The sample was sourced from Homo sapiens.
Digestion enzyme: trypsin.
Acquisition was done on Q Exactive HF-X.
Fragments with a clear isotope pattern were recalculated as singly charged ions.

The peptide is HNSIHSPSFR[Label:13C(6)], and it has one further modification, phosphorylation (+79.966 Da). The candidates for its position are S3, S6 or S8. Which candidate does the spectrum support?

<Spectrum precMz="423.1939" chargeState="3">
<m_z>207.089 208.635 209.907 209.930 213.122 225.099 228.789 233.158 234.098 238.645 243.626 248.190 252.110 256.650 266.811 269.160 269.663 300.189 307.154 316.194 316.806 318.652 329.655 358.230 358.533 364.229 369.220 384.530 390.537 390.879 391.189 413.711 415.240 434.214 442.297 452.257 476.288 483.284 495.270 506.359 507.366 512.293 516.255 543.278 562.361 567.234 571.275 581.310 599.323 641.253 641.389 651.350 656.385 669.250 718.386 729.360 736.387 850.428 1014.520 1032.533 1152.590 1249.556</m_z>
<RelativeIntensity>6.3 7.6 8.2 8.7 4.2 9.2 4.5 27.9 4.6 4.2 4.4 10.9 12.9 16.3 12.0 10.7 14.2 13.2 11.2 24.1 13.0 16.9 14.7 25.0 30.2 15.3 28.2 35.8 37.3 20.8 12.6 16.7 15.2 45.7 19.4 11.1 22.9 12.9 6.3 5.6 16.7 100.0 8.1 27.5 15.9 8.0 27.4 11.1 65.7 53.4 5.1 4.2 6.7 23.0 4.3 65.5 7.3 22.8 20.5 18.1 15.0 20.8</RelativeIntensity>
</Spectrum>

Answer: S3 (HNS[Phospho]IHSPSFR[Label:13C(6)]). S3 accounts for y5 at 599.323, b5 at 669.250 and y6 at 736.387, which S6 cannot do. Supporting ion data: y4 at 512.293, y5 at 599.323 and b5 at 669.250. Fit: S3, not S8.

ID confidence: 99%
Fragment assignments: 512.293: y4, 599.323: y5, 641.253: a5, 434.214: b4-H3PO4, 390.537: precursor-H3PO4^3, 571.275: b5-H3PO4, 669.250: b5, 1032.533: y9-H3PO4, 256.650: y4^2, 415.240: y3, 329.655: b6-H3PO4^2, 252.110: b2, 581.310: y5-H2O, 736.387: y6, 495.270: y4-NH3, 234.098: b2-H2O